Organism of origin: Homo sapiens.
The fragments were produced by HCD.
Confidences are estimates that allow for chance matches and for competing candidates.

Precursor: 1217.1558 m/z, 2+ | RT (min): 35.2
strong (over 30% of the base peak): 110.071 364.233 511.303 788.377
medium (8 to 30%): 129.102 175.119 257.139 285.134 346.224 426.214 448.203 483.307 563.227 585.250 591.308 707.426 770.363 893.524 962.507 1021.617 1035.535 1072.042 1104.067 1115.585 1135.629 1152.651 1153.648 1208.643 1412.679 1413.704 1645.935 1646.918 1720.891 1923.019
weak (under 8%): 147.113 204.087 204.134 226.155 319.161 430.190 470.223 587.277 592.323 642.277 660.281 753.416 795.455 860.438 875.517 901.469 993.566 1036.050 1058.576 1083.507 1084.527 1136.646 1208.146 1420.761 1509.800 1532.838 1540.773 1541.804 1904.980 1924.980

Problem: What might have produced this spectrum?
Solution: LIHFPVSVKPGEEVIPKDEN[Deamidated]GK [very high, 99%]

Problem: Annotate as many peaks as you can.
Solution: 147.113 is y1, 204.134 is y2, 319.161 is y3, 448.203 is y4, 563.227 is y5, 788.377 is y7, 901.469 is y8, 1412.679 is y13, 1540.773 is y14, 1923.019 is y18, 1035.535 is y19^2, 1104.067 is y20^2, 364.233 is b3, 511.303 is b4, 707.426 is b6, 893.524 is b8, 1021.617 is b9, 1532.838 is b14, 1645.935 is b15, 993.566 is b18^2, 1115.585 is b20^2, 129.102 is y1-H2O, 430.190 is y4-H2O, 770.363 is y7-H2O, 1904.980 is y18-H2O, 346.224 is b3-H2O, 875.517 is b8-H2O, 483.307 is a4, 1208.146 is precursor-H2O^2, 1208.643 is precursor-NH3^2, 226.155 is internal KP, 257.139 is internal HF-CO, 285.134 is internal HF, 470.223 is internal PKDE, 585.250 is internal PKDEN[Deamidated], 110.071 is imm(H)

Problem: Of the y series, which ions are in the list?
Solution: y1, y2, y3, y4, y5, y7, y8, y13, y14, y18, y19 and y20.

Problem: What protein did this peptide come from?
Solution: Aldo-keto reductase family 1 member C1 (AKR1C1, Q04828), residues 115 to 136; it is shared, with other genes numbering 1.